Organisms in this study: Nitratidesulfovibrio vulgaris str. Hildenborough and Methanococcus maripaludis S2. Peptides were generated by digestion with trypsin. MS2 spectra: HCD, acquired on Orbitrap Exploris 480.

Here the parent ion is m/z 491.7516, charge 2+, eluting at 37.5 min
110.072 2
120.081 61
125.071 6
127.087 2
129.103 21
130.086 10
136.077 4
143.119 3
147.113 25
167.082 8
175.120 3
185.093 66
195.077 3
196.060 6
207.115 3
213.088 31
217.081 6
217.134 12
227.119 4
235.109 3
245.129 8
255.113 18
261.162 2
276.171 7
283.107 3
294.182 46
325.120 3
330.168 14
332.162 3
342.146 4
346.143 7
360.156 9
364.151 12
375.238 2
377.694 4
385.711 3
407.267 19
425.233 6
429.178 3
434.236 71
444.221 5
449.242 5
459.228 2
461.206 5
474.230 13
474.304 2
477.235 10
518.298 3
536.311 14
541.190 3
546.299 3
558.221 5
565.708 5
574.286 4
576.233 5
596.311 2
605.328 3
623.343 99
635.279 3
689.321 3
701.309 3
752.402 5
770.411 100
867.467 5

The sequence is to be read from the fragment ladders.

Precursor m/z 491.7516 at 2+ works out to 981.489 Da neutral mass.

y-ion series, C-terminus onward, starting at 19.018 (water plus a proton):
y1 147.113: +128.095 = K
y2 294.182: +147.069 = F
y3 407.267: +113.085 = L/I
y4 536.311: +129.044 = E
y5 623.343: +87.032 = S
y6 770.411: +147.068 = F
y7 867.467: +97.056 = P
Gap from the last y ion to MH+: 115.03 = D

b series, reading in from the N-terminus, initial value a proton (1.007):
b2 213.088: +212.081 = possibly D + P (order not shown)
b3 360.156: +147.068 = F
b5 576.233: +216.077 = possibly C + L/I, or D + T, or E + S (order not shown)
b6 689.321: +113.088 = L/I
Mass difference, last b ion to MH+ minus H2O: 275.16 = possibly F + K (order not shown)

So the match is DPFSEIFK, and its mass works out to 981.481 Da. The steps do not tell L from I, so the letters chosen there are not shown by the ladders.

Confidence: 0.99
Labelled peaks: imm(F) (120.081), y1-H2O (129.103), y1-NH3 (130.086), y1 (147.113), a2 (185.093), b2-H2O (195.077), FS-CO internal (207.115), b2 (213.088), SE internal (217.081), PF-CO internal (217.134), FS internal (235.109), PF internal (245.129), IF internal (261.162), y2-H2O (276.171), y2 (294.182), SEI internal (330.168), a3 (332.162), b3-H2O (342.146), FSE-H2O internal (346.143), b3 (360.156), FSE internal (364.151), y6^2 (385.711), y3 (407.267), y7-H2O^2 (425.233), b4-H2O (429.178), y7^2 (434.236), PFSE internal (461.206), FSEI internal (477.235), y4-H2O (518.298), y4 (536.311), b5-H2O (558.221), PFSEI internal (574.286), b5 (576.233), y5-H2O (605.328), y5 (623.343), b6 (689.321), y6-H2O (752.402), y6 (770.411), y7 (867.467)